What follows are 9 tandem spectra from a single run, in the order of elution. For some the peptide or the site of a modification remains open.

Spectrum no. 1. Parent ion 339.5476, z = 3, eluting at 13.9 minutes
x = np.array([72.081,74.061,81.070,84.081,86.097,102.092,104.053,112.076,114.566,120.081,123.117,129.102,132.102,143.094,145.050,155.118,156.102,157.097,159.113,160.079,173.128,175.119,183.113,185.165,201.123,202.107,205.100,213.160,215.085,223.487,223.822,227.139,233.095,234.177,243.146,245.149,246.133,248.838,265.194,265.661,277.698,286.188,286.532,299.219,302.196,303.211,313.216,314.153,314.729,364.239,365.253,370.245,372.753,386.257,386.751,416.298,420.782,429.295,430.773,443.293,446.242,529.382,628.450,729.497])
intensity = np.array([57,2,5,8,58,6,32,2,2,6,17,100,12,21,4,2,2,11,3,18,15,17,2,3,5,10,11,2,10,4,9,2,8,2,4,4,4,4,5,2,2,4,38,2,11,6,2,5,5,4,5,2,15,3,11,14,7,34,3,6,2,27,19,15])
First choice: GVMTVLIKR, 99%
Modifications: none
Bond coverage: 7 of 8
Source protein: Heat shock cognate 71 kDa protein (HSPA8, P11142)
Location: 408-416
Protein's organism: Homo sapiens
Explained peaks:
  72.081 Imm-V
  74.061 Imm-T
  84.081 Imm-K-17
  86.097 Imm-L/I
  104.053 Imm-M
  129.102 a2
  157.097 b2
  173.128 int TV-28
  175.119 y1
  183.113 int TV-18
  185.165 int VL-28
  201.123 int TV
  205.100 int MT-28
  213.160 int VL
  215.085 int MT-18
  233.095 int MT
  265.194 y4^2
  286.188 y2-17
  303.211 y2
  314.729 y5^2
  365.253 y6^2
  416.298 y3
  430.773 y7^2
  529.382 y4
  628.450 y5
  729.497 y6

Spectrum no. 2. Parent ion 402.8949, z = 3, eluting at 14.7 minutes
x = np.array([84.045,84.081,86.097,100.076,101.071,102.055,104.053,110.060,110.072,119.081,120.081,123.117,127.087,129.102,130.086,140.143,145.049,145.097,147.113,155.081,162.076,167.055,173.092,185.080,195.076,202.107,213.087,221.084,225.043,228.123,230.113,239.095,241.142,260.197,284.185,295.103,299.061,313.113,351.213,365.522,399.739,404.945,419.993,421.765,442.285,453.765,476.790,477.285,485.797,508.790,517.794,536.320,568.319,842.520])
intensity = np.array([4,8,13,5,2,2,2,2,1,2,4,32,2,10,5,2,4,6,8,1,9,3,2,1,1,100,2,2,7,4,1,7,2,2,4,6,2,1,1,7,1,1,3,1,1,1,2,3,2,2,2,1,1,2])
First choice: ATQM[+15.9949]VRMILK, 60% or ATQMVRM[+15.9949]ILK, 30%
Source protein: T-complex protein 1 subunit epsilon (CCT5, P48643)
Location: 520-529
Protein's organism: Homo sapiens
Explained peaks for the leading candidate:
  84.045 Imm-Q-17
  84.081 Imm-K-17
  86.097 Imm-L/I
  101.071 Imm-Q
  104.053 Imm-M
  129.102 y1-18
  130.086 y1-17
  145.097 a2
  147.113 y1
  155.081 b2-18
  173.092 b2
  260.197 y2
  421.765 y7-64^2
  453.765 y7^2
  485.797 y8-64^2
  517.794 y8^2
  536.320 y9-64^2
  568.319 y9^2

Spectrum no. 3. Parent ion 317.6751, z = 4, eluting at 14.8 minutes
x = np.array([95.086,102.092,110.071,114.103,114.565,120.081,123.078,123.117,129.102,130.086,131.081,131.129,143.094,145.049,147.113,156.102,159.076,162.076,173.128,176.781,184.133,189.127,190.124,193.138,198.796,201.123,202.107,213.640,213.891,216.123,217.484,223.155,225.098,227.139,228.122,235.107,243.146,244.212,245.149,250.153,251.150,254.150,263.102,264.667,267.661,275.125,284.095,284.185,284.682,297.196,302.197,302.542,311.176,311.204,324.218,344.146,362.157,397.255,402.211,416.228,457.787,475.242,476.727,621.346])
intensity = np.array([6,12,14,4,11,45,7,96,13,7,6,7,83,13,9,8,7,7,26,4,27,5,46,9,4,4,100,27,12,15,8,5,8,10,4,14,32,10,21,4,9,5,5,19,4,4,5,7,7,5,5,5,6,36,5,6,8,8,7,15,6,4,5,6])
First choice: ASIDFLSHHLK, 90%
Modifications: none
Bond coverage: 5 of 10
Source protein: Insulin receptor substrate 2 (IRS2, Q9Y4H2)
Location: 1321-1331
Protein's organism: Homo sapiens
Explained peaks:
  110.071 Imm-H
  120.081 Imm-F
  129.102 y1-18
  130.086 y1-17
  131.081 a2
  147.113 y1
  159.076 b2
  254.150 b3-18
  267.661 y4^2
  311.176 y5^2
  397.255 y3
  621.346 y5

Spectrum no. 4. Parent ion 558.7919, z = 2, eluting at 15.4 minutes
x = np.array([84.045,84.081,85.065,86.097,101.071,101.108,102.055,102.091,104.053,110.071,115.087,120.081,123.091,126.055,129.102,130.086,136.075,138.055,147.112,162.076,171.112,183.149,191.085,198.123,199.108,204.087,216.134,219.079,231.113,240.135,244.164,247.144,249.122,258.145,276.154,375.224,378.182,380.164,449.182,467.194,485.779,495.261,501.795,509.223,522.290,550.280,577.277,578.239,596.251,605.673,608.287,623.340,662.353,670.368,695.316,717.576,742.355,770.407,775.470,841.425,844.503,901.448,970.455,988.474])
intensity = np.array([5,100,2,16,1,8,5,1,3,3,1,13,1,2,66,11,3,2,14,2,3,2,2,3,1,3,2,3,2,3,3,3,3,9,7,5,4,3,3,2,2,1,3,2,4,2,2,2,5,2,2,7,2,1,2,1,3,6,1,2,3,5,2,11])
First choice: KSMFTFVEK, 99%
Modifications: none
Bond coverage: 8 of 8
Source protein: Synaptopodin (SYNPO, Q8N3V7)
Location: 622-630
Protein's organism: Homo sapiens
Explained peaks:
  84.045 Imm-E-18
  84.081 Imm-K-17
  101.108 a1
  102.055 Imm-E
  104.053 Imm-M
  120.081 Imm-F
  129.102 y1-18
  130.086 y1-17
  147.112 y1
  198.123 b2-18
  199.108 b2-17
  216.134 b2
  258.145 y2-18
  276.154 y2
  375.224 y3
  380.164 int MFT
  467.194 int SMFT
  495.261 int FTFV
  522.290 y4
  550.280 precursor-17^2
  577.277 b5-18
  623.340 y5
  742.355 b6
  770.407 y6
  841.425 b7
  901.448 y7
  988.474 y8

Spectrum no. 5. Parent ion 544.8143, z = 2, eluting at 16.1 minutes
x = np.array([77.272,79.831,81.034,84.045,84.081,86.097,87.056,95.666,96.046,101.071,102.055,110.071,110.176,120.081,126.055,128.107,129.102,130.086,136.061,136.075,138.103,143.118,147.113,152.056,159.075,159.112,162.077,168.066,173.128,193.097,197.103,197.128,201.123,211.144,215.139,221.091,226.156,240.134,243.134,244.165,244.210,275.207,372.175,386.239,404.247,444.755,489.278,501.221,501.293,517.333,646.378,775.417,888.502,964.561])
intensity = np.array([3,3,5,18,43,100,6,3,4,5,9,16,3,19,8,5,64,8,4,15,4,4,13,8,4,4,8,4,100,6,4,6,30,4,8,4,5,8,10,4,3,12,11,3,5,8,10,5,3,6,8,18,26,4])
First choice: SIIEELEKK, 99%
Modifications: none
Bond coverage: 8 of 8
Source protein: Angiopoietin-2 (ANGPT2, O15123)
Location: 225-233
Protein's organism: Homo sapiens
Explained peaks:
  84.045 Imm-E-18
  84.081 Imm-K-17
  86.097 Imm-L/I
  102.055 Imm-E
  129.102 y1-18
  130.086 y1-17
  147.113 y1
  173.128 a2
  201.123 b2
  215.139 int IE-28
  243.134 int IE
  275.207 y2
  372.175 int IEE
  386.239 y3-18
  404.247 y3
  444.755 y7^2
  501.221 int EELE
  501.293 y8^2
  517.333 y4
  646.378 y5
  775.417 y6
  888.502 y7

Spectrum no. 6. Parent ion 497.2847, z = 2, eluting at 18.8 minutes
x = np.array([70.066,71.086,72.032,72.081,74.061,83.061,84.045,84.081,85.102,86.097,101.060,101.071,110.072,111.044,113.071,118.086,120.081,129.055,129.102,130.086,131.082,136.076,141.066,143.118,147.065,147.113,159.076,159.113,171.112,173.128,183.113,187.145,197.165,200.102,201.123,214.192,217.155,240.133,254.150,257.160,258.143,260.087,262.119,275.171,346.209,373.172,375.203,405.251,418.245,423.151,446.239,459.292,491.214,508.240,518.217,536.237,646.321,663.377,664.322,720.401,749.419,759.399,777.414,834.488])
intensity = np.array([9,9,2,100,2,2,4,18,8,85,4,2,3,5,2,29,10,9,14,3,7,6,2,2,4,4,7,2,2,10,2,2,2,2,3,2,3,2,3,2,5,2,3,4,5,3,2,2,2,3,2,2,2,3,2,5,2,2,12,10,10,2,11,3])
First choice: KIYSGDLVV, 90%
Modifications: none
Bond coverage: 4 of 8
Source protein: Phosphoinositide 3-kinase adapter protein 1 (PIK3AP1, Q6ZUJ8)
Location: 247-255
Protein's organism: Homo sapiens
Explained peaks:
  72.081 Imm-V
  84.081 Imm-K-17
  86.097 Imm-L/I
  118.086 y1
  136.076 Imm-Y
  214.192 a2
  217.155 y2
  260.087 int SGD
  373.172 int SGDL
  405.251 b3
  423.151 int YSGD
  646.321 b6-18
  664.322 b6
  749.419 a7
  759.399 b7-18
  777.414 b7

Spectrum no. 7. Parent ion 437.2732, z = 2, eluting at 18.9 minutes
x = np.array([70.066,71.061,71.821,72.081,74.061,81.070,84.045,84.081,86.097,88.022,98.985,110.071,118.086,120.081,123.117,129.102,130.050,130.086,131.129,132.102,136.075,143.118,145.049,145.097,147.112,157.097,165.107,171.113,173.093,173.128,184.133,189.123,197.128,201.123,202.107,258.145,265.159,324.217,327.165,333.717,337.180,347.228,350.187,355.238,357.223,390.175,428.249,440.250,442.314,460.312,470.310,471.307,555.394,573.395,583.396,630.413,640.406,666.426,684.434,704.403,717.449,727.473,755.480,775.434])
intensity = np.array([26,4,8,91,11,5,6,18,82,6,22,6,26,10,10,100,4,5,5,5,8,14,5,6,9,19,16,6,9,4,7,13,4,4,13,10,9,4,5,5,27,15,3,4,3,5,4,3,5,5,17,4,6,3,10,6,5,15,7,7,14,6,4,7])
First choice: GVSGLISLK, 99%
Modifications: none
Bond coverage: 6 of 8
Source protein: Flavin-containing monooxygenase 2 (FMO2, Q99518)
Location: 11-19
Protein's organism: Homo sapiens
Explained peaks:
  72.081 Imm-V
  84.081 Imm-K-17
  86.097 Imm-L/I
  129.102 a2
  130.086 y1-17
  143.118 int GL-28
  147.112 y1
  157.097 b2
  171.113 int GL
  173.128 int IS-28
  201.123 int IS
  258.145 int SGL
  347.228 y3
  460.312 y4
  573.395 y5
  630.413 y6
  717.449 y7

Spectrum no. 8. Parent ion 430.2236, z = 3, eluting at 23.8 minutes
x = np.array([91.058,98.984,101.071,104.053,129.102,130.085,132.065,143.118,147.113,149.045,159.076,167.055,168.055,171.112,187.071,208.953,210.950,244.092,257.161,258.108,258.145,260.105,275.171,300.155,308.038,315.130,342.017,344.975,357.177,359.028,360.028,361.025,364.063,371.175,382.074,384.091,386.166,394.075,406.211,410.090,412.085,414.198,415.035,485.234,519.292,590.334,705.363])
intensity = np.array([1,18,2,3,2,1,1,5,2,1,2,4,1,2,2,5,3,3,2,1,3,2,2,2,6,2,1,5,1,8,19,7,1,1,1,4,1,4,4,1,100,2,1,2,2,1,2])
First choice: AVQDAVDALMQK, 90%
Modifications: none
Bond coverage: 9 of 11
Source protein: Ran GTPase-activating protein 1 (RANGAP1, P46060)
Location: 489-500
Protein's organism: Homo sapiens
Explained peaks:
  101.071 Imm-Q
  104.053 Imm-M
  129.102 y1-18
  130.085 y1-17
  143.118 a2
  147.113 y1
  171.112 b2
  257.161 y2-18
  258.145 y2-17
  275.171 y2
  406.211 y3
  414.198 b4
  485.234 b5
  519.292 y4
  590.334 y5
  705.363 y6

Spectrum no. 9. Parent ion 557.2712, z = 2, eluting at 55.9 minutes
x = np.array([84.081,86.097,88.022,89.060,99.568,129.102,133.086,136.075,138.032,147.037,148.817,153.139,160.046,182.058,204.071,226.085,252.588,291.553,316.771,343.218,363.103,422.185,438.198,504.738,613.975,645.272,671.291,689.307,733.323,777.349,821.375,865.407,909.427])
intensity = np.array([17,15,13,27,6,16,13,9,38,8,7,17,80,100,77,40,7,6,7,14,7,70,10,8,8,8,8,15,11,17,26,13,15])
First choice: no reliable match

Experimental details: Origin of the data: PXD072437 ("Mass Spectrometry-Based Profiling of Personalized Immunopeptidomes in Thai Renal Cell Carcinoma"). Sample organism: Homo sapiens. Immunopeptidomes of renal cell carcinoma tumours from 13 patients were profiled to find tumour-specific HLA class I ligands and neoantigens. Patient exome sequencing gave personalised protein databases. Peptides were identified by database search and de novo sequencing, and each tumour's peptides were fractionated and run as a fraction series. Tissue pulverised and lysed; HLA class I complexes immunopurified with W6/32 antibody on Protein G; peptides eluted in 10% acetic acid; offline RP-HPLC into 11 pooled fractions; nano LC-MS/MS on Q Exactive, label-free. Sample conditions: material: kidney tumour tissue; clinical group: renal cell carcinoma; extract: HLA class I immunopeptides (W6/32 immunoprecipitation); fraction: 4. Protease treatment was omitted before the peptides were measured. Mass spectrometer used: Q Exactive HF.